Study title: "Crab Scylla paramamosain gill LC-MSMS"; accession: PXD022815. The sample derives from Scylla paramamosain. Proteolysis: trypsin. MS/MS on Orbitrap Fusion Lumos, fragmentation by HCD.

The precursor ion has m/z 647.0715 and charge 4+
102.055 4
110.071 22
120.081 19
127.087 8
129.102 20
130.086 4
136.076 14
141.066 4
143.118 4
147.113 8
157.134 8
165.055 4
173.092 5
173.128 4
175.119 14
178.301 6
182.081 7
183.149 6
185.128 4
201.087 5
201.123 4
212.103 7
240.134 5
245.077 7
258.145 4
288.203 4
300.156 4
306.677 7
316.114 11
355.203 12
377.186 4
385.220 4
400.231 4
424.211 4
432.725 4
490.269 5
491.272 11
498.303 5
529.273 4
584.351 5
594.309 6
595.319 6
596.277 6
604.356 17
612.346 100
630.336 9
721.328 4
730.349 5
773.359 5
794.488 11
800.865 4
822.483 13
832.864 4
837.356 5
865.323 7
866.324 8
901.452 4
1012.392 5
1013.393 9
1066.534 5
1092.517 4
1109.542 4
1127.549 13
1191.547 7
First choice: LRDLNPLVGTAEDPEKYNEM(ox)HK, good
Chemical formula: C111H177N31O38S; Theoretical neutral mass: 2584.2592 Da; Bond coverage: 9 of 21; Residues the ladder does not order: L1-D3, G9-D13, P14-K16, Y17-H21
Identified fragments: 147.113 -> y(1) | 837.356 -> y(6) | 1191.547 -> y(9) | 596.277 -> y(9)^2 | 832.864 -> y(14)^2 | 385.220 -> b(3) | 498.303 -> b(4) | 612.346 -> b(5) | 306.677 -> b(5)^2 | 355.203 -> b(6)^2 | 822.483 -> b(7) | 129.102 -> y(1)-H2O | 130.086 -> y(1)-NH3 | 773.359 -> y(6)-CH4SO | 901.452 -> y(7)-CH4SO | 1127.549 -> y(9)-CH4SO | 800.865 -> y(14)-CH4SO^2 | 1092.517 -> y(19)-NH3^2 | 127.087 -> b(2)-NH3^2 | 595.319 -> b(5)-NH3 | 584.351 -> a(5) | 794.488 -> a(7) | 173.092 -> TA internal | 201.087 -> AE internal | 212.103 -> NP internal | 240.134 -> EK-H2O internal | 245.077 -> ED internal | 258.145 -> EK internal | 316.114 -> AED internal | 102.055 -> imm. E | 110.071 -> imm. H | 136.076 -> imm. Y